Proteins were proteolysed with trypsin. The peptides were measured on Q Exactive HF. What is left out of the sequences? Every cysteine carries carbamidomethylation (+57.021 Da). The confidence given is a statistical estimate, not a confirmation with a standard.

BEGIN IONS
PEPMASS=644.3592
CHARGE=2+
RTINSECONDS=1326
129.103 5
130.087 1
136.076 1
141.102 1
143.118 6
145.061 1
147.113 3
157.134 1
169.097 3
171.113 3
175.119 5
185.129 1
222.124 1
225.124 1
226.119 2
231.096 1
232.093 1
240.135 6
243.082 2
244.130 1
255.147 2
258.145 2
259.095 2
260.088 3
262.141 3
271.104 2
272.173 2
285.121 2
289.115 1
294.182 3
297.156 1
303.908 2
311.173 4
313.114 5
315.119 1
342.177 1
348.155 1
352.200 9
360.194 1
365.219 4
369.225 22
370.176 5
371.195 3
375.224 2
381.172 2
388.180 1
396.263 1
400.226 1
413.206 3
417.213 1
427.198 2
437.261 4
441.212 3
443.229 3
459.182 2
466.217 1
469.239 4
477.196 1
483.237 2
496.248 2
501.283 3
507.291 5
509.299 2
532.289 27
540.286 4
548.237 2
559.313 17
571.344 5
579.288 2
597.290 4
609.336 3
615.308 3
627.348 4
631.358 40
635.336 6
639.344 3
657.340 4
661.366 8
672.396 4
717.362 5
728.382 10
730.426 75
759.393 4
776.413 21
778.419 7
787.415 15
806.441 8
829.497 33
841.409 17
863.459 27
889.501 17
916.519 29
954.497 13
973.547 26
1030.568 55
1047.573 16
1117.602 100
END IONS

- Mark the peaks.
  m/z 136.076: imm. Y
m/z 143.118: a(2)
m/z 145.061: SG internal
m/z 171.113: b(2)
m/z 175.119: y(1)
m/z 226.119: GSV-H2O internal
m/z 240.135: b(3)-H2O
m/z 244.130: GSV internal
m/z 255.147: y(2)-NH3
m/z 258.145: b(3)
m/z 272.173: y(2)
m/z 289.115: SGGS internal
m/z 297.156: b(4)-H2O
m/z 352.200: y(3)-NH3
m/z 360.194: VYP internal
m/z 369.225: y(3)
m/z 441.212: b(6)-H2O
m/z 532.289: y(4)
m/z 631.358: y(5)
m/z 639.344: b(8)-H2O
m/z 730.426: y(6)
m/z 829.497: y(7)
m/z 916.519: y(8)
m/z 973.547: y(9)
m/z 1030.568: y(10)
m/z 1117.602: y(11)

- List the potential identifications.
  GLSGGSVVVYPPR (99%)

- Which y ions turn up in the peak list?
  y1, y2, y3, y4, y5, y6, y7, y8, y9, y10 and y11.